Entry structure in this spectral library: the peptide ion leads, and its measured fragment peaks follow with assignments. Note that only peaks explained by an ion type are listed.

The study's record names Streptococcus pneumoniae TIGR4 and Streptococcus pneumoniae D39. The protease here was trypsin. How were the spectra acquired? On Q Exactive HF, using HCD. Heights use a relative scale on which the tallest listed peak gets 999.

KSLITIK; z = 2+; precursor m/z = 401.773
84.081 999 [imm(K-NH3)]
86.097 201 [imm(L/I)]
101.107 22 [a1]
129.102 394 [y1-H2O]
130.086 207 [y1-NH3]
147.113 228 [y1]
148.114 13 [y1 isotope]
198.126 23 [b2-H2O]
199.107 32 [b2-NH3]
216.134 19 [b2]
260.197 71 [y2]
312.191 39 [b3-NH3]
314.207 46 [int SLI]
329.215 20 [b3]
343.233 14 [y3-H2O]
361.245 95 [y3]
393.257 18 [p-NH3++]
425.269 14 [b4-NH3]
474.333 25 [y4]
525.337 27 [b5-H2O]
543.355 12 [b5]
587.419 27 [y5]
674.441 26 [y6]
ID confidence: confident